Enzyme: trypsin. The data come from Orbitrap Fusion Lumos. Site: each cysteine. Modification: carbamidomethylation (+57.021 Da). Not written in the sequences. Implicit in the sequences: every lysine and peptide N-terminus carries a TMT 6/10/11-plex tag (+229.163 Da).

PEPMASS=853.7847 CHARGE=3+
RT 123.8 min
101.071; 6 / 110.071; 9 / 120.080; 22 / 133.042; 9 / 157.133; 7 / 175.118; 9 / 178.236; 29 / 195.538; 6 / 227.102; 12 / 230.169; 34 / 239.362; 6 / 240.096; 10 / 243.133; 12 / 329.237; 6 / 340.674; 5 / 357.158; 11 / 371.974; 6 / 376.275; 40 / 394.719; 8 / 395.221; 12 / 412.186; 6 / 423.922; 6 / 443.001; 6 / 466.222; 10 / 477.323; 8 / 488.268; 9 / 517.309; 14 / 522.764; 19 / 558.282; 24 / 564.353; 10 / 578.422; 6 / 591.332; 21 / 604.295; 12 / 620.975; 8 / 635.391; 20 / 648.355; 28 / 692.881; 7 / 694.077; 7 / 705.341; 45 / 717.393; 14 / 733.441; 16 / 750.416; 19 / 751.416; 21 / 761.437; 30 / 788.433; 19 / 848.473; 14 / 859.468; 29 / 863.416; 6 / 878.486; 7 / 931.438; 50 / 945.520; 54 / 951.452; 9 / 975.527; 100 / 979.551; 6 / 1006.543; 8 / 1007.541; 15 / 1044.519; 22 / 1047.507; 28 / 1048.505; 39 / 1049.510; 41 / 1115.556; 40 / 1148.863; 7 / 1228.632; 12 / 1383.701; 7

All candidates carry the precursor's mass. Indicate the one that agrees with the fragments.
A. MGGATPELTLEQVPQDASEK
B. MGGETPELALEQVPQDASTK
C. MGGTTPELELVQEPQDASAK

Best fit: B
Matching the b and y ions to the spectrum gives 2 for A, 13 for B and 3 for C.

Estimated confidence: near certain, 99%
Ions assigned:
y7: 975.527
b7: 931.438
b5: 705.341
y1: 376.275
b9: 1115.556
whole tag: 230.169
b8: 1044.519
y4: 635.391
y5: 750.416
b10: 1228.632
b4: 604.295
y3: 564.353
y7(2+): 488.268
y2: 477.323
imm Q: 101.071